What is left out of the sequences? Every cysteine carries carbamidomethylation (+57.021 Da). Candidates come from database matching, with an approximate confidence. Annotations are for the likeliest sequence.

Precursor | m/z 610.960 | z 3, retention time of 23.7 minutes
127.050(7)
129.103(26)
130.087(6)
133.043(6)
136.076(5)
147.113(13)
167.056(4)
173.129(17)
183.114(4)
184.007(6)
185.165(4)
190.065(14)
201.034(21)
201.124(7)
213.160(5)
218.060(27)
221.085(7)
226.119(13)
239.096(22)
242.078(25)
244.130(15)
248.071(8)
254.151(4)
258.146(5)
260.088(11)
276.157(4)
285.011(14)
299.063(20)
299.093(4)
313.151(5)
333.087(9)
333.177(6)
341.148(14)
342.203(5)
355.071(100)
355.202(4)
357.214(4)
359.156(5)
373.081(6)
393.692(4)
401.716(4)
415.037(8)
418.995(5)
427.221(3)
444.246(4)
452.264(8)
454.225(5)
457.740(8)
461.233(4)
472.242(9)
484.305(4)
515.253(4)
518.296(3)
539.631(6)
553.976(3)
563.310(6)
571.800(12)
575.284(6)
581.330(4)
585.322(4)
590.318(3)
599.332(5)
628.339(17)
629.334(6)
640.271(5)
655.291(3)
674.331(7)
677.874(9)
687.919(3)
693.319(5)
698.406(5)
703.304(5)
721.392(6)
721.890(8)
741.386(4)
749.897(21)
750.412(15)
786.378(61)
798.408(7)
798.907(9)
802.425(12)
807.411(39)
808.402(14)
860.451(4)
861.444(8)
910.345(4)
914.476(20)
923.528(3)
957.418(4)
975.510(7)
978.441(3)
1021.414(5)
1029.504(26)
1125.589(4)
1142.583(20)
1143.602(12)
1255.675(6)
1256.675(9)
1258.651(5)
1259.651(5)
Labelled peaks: 147.113 = y1 +K, 276.157 = y2 +E, 333.177 = y3 +G, 461.233 = y4 +Q, 575.284 = y5 +N, 786.378 = y7 +PN, 393.692 = y7 2+, 914.476 = y8 +K, 457.740 = y8 2+, 1029.504 = y9 +D, 515.253 = y9 2+, 1142.583 = y10 +L, 571.800 = y10 2+, 1255.675 = y11 +L, 628.339 = y11 2+, 677.874 = y12 2+ +V, 721.392 = y13 2+ +S, 749.897 = y14 2+ +G, 807.411 = y15 2+ +D, 218.060 = b2 +GC, 333.087 = b3 +D, 129.103 = y1-H2O, 130.087 = y1-NH3, 258.146 = y2-H2O, 741.386 = y14-NH3 2+, 798.408 = y15-H2O 2+, 798.907 = y15-NH3 2+, 190.065 = a2, 226.119 = int(GSV-H2O), 242.078 = int(DGS-H2O), 244.130 = int(GSV), 260.088 = int(DGS), 342.203 = int(LLD), 357.214 = int(LDK), 359.156 = int(DGSV), 640.271 = int(PNNQGE), 133.043 = immonium C(cam), 721.890 = y13 2+ isotope, 1256.675 = y11 isotope
Possible sequences: {"GCDGSVLLDKPNNQGEK": "confident"}
Theoretical neutral mass: 1829.8578 Da
Matched intensity: 49%
Bonds covered: 14 of 16
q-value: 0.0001
Measured neutral mass: 1829.858 Da
Order not shown by the fragments: G1-C2, P11-N12

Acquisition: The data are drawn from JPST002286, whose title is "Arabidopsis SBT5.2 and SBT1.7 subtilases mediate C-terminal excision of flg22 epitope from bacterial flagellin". Sample conditions: organism: Arabidopsis thaliana; strain: Columbia; material: submerged culture medium; genotype: wild type; medium: B5 liquid medium with 1% sucrose; extract: Lys-C/trypsin digest. Digest: trypsin. The fragmentation method was HCD, and the measurements were made on Q Exactive.